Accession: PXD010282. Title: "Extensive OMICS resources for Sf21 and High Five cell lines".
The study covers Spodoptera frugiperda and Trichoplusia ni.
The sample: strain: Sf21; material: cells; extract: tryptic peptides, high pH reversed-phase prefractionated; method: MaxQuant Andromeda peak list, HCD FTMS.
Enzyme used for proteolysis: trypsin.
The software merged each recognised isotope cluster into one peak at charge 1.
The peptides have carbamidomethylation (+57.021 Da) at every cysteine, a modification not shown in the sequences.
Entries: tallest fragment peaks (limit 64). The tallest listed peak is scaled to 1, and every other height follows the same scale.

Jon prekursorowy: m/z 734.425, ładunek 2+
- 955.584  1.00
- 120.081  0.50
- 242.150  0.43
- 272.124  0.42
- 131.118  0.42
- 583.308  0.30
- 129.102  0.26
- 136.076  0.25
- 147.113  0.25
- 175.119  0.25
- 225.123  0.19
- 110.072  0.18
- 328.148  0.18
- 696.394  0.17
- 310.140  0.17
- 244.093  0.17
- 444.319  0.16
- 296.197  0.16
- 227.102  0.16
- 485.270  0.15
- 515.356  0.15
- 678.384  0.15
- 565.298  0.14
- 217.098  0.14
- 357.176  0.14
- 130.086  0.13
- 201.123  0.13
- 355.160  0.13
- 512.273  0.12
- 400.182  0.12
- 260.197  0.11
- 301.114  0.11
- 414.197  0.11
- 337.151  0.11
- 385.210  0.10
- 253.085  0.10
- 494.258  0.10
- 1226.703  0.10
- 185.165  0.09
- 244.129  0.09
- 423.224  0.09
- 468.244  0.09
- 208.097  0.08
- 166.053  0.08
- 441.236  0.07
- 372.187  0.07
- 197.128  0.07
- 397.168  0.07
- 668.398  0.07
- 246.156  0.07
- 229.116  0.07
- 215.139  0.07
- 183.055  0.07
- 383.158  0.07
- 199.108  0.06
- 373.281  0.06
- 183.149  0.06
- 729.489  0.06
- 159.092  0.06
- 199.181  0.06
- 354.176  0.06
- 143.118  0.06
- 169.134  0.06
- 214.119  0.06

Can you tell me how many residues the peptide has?
It contains 14 residues.

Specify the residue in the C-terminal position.
Lysine (K)

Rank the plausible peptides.
1. LQDGVPETIAALLK: 0.99

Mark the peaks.
| m/z | ion |
|---|---|
| 129.102 | y1-H2O+ |
| 130.086 | y1-NH3+ |
| 147.113 | y1+ |
| 225.123 | b2-NH3+ |
| 242.150 | b2+ |
| 260.197 | y2+ |
| 272.124 | int DGV |
| 301.114 | int QDG |
| 310.140 | int PET-H2O |
| 328.148 | int PET |
| 357.176 | b3+ |
| 373.281 | y3+ |
| 397.168 | b4-NH3+ |
| 400.182 | int QDGV |
| 414.197 | b4+ |
| 441.236 | int PETI |
| 444.319 | y4+ |
| 512.273 | int PETIA |
| 515.356 | y5+ |
| 583.308 | int PETIAA |
| 729.489 | y7+ |
| 955.584 | y9+ |
| 1226.703 | y12+ |

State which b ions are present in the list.
b2, b3 and b4.

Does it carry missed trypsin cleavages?
No.